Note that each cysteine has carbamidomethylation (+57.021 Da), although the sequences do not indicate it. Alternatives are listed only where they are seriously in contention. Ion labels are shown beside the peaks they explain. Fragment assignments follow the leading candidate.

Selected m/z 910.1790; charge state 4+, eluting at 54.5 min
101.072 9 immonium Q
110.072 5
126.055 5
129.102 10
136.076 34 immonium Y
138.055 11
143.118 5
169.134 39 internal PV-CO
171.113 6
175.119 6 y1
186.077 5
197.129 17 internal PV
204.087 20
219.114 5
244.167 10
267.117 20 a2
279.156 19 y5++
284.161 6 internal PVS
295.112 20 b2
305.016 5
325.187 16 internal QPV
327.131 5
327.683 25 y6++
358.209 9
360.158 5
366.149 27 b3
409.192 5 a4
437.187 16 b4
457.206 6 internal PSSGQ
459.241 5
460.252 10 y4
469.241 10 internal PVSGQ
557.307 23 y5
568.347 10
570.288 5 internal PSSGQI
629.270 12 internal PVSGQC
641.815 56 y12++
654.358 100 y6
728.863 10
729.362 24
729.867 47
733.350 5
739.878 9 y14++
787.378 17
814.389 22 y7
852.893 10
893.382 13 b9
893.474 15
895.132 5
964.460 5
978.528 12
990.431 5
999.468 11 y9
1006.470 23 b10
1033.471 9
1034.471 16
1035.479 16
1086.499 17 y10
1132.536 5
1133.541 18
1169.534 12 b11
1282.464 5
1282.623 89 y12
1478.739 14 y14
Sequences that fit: {"YMAAPSSGQIYGSGPQGYNTQPVPVSGQCPPPSTR as its M+1 isotope": 0.90}
Modified residues: only the fixed ones | Formula: C157H238N44O52S2 | Monoisotopic mass: 3635.6773 Da | Source protein: Lipoma-preferred partner (LPP, Q93052) | Species: Homo sapiens | Measured neutral mass: 3636.687 Da (M+1 peak)

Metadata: Taxon: Homo sapiens. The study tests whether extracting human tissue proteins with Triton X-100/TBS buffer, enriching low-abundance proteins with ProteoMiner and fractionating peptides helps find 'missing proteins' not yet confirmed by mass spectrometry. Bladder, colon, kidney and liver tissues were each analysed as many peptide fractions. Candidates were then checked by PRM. The experiment used HCD for fragmentation.